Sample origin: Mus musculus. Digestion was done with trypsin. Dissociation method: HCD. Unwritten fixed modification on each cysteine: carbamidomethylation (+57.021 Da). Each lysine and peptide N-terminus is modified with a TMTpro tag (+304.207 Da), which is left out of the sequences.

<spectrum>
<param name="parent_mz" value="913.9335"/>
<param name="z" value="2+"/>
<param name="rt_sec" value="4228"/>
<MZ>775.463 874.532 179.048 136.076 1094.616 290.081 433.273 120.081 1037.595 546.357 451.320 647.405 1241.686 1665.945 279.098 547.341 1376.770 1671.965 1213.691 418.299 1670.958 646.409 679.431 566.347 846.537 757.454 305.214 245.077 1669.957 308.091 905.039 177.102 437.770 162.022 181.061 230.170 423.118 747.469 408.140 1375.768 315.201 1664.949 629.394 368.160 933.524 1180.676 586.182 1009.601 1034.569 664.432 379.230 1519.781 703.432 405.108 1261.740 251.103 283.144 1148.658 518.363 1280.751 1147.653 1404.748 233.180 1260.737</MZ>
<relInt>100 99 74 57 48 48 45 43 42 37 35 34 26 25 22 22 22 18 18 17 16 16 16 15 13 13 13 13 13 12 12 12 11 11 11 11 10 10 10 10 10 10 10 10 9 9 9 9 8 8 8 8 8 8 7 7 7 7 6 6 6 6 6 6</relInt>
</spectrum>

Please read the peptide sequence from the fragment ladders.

The precursor sits at m/z 913.9335 with charge 2+, so the neutral mass is 1825.852 Da.

The y series goes from the C-terminus, and its starting value is water plus a proton (19.018):
y1 179.048: +160.030 = C(+57.02)
y2 308.091: +129.043 = E
y3 423.118: +115.027 = D
y4 586.182: +163.064 = Y
Remainder from the last y ion to MH+: 1240.68 = a stretch that the mass alone does not identify

For the b series, read from the N-terminus and start from a proton (1.007):
b1 433.273: +432.266 = Q with the terminal +304.21
b2 546.357: +113.084 = L/I
b3 647.405: +101.048 = T
b4 775.463: +128.058 = Q
b5 874.532: +99.069 = V
b6 1037.595: +163.063 = Y
b7 1094.616: +57.021 = G
b8 1241.686: +147.070 = F
b9 1404.748: +163.062 = Y
b10 1519.781: +115.033 = D
What is left from the last b ion to MH+ less water: 289.07 = possibly C(+57.02) + E

Answer: the peptide is QITQVYGFYDEC, with calculated mass 1825.852 Da. Caveat: nothing in these steps tells L from I.

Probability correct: 0.99
Identified fragments: 120.081 -> imm. F | 136.076 -> imm. Y | 179.048 -> y1 | 245.077 -> internal-DE | 251.103 -> internal-YD-CO | 279.098 -> internal-YD | 290.081 -> y2-H2O | 305.214 -> tag ion | 308.091 -> y2 | 368.160 -> internal-YGF | 405.108 -> y3-H2O | 408.140 -> internal-YDE | 423.118 -> y3 | 433.273 -> b1 | 518.363 -> a2 | 546.357 -> b2 | 586.182 -> y4 | 629.394 -> b3-H2O | 647.405 -> b3 | 747.469 -> a4 | 757.454 -> b4-H2O | 775.463 -> b4 | 846.537 -> a5 | 874.532 -> b5 | 1009.601 -> a6 | 1037.595 -> b6 | 1094.616 -> b7 | 1213.691 -> a8 | 1241.686 -> b8 | 1404.748 -> b9 | 1519.781 -> b10